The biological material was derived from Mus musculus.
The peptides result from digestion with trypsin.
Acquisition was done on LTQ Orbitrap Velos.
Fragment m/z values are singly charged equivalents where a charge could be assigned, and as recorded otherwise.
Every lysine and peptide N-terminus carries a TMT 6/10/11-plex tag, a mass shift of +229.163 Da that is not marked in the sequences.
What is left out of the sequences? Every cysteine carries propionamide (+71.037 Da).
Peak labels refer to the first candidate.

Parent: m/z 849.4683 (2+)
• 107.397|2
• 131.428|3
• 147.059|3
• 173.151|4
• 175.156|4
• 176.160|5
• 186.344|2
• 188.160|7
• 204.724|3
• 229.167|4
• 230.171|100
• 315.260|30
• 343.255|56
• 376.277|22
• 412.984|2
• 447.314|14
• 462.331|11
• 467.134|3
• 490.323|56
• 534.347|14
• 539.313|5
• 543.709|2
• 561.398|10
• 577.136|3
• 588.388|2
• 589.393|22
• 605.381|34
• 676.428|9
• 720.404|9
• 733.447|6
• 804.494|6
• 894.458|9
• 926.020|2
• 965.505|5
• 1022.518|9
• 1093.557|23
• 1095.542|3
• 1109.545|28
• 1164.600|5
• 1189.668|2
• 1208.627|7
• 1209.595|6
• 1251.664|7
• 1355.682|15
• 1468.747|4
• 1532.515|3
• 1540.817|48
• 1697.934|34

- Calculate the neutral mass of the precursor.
  1696.922 Da, calculated as (m/z − 1.00728) × 2.

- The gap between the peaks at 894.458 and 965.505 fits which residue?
  It works out to 71.047, which fits alanine (A) (residue mass 71.037).

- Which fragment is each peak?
  y1 +K = 376.277 | y2 +A = 447.314 | y3 +S = 534.347 | y4 +A = 605.381 | y5 +D = 720.404 | y6 +C = 894.458 | y7 +A = 965.505 | y8 +G = 1022.518 | y9 +S = 1109.545 | y10 +V = 1208.627 | y11 +F = 1355.682 | b1 +L = 343.255 | b2 +F = 490.323 | b3 +V = 589.393 | b4 +S = 676.428 | b5 +G = 733.447 | b6 +A = 804.494 | b8 +CD = 1093.557 | b9 +A = 1164.600 | a1 = 315.260 | a2 = 462.331 | a3 = 561.398 | precursor = 1697.934 | intact tag = 230.171

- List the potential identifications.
    LFVSGACDASAK: 99%

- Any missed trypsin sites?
  No site was missed.

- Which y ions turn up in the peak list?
  y1, y2, y3, y4, y5, y6, y7, y8, y9, y10 and y11.

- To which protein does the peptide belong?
  Guanine nucleotide-binding protein G(I)/G(S)/G(T) subunit beta-1 (Gnb1, P62874), residues 198 to 209.